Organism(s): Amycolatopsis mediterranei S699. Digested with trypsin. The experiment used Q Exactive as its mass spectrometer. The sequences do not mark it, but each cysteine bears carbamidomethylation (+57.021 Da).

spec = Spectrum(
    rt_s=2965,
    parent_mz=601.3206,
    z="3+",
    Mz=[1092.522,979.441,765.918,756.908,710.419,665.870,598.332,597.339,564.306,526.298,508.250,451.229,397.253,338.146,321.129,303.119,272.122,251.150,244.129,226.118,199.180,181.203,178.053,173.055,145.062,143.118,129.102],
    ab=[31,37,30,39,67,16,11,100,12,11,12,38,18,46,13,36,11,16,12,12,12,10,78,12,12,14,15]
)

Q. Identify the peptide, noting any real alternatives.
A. DGVEAHLQELLAEHIK (99%)

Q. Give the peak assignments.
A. y1-H2O 129.102; a2 145.062; b2 173.055; a3 244.129; internal-HL 251.150; b3 272.122; internal-EAH 338.146; y3 397.253; internal-EAHL 451.229; internal-HLQE 508.250; y4 526.298; y5 597.339; y11^2+ 665.870; y6 710.419; y13-H2O^2+ 756.908; y13^2+ 765.918; b9 979.441; b10 1092.522

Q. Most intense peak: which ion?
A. Peak at m/z 597.339, assigned y5: the last 5 residues (AEHIK), charge 1+.